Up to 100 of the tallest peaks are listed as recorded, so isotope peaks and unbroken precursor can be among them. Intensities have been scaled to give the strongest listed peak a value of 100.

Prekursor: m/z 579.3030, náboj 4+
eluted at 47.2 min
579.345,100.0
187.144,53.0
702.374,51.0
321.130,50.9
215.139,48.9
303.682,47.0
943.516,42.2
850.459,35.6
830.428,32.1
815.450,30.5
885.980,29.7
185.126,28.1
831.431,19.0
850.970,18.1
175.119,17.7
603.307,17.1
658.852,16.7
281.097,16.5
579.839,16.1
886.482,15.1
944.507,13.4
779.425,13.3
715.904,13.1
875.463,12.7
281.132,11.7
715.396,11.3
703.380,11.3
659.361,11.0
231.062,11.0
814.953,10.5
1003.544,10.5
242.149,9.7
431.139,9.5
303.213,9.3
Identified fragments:
ion	m/z
y1+	175.119
b2+	185.126
y2+	303.213
ADDE internal	431.139
y11++	658.852
y12++	715.396
y12++ M+1	715.904
y13++	779.425
y14++	814.953
y15++	850.459
y7+	875.463
y16++	885.980
y16++ M+1	886.482
y8+	1003.544
Match: LADDEAAAQLEAIKNSIEEKR - 99%
Modified residues: none | Precursor error: +0.7 ppm | Explained intensity: 28% | Backbone bonds with an ion: 11 of 20 | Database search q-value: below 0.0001 | Precursor neutral mass: 2313.183 Da

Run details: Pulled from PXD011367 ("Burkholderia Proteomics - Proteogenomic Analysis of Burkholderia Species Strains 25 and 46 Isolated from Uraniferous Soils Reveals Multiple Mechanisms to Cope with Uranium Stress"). The sample material stems from Burkholderia sp. H5.7(2011). Sample conditions: strain: SRS-46; genome: SAMN08567954; material: cells; treatment: uranyl nitrate; dose: 1000 µM uranium; time: 1 day; medium: 4 M medium with 0.04% yeast extract. Enzyme used for proteolysis: trypsin. The peptides were measured on Q Exactive.